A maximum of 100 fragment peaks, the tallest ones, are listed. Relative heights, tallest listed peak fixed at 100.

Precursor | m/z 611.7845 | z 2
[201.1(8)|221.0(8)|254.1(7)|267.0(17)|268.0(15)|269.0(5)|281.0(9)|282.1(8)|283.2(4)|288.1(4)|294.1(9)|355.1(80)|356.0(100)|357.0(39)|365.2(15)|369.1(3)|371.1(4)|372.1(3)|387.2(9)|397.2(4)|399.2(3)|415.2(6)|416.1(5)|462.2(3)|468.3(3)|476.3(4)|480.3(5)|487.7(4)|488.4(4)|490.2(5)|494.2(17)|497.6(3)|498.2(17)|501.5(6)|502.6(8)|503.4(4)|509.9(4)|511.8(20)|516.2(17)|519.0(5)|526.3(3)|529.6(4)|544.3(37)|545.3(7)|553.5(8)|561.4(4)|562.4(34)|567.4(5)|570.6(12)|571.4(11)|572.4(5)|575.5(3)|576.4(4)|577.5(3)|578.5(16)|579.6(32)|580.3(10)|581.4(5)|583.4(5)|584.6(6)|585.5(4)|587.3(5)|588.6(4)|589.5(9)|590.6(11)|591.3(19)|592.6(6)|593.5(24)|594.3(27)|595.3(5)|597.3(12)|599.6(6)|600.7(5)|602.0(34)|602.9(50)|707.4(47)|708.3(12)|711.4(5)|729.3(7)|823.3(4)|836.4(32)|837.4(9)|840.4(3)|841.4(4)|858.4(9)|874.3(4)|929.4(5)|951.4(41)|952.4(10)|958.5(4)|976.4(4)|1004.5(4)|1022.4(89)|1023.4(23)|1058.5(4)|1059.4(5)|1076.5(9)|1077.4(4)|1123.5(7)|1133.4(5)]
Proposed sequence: VTADEVNEAM[+15.9949]K (very strong, 99%)
Mods: oxidation on M10 | Mass error: -0.2 ppm | Explained intensity: 45% | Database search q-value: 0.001 | Measured neutral mass: 1221.554 Da
Peak identities:
- 1022.4: y9
- 602.9: precursor-H2O 2+
- 707.4: y6
- 951.4: y8
- 562.4: y10 2+
- 836.4: y7
- 1023.4: y9 M+1
- 511.8: y9 2+
- 591.3: y5-NH3
- 494.2: y4
- 498.2: b5-H2O
- 516.2: b5
- 365.2: y3
- 597.3: b6-H2O
- 708.3: y6 M+1
- 952.4: y8 M+1
- 1076.5: b10
- 858.4: b8
- 387.2: b4
- 837.4: y7 M+1
- 294.1: y2
- 201.1: b2
- 729.3: b7
- 254.1: b3-H2O
- 1123.5: y10
- 711.4: b7-H2O
- 1059.4: b10-NH3
- 929.4: b9
- 587.3: a6
- 1058.5: b10-H2O
- 1004.5: y9-H2O
- 1077.4: b10 M+1
- 841.4: b8-NH3
- 369.1: b4-H2O
- 840.4: b8-H2O

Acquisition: The digest was prepared with trypsin. Mass spectrometer LTQ Orbitrap Velos, fragmentation CID. Low-resolution MS/MS; allow 0.5 m/z on fragment masses.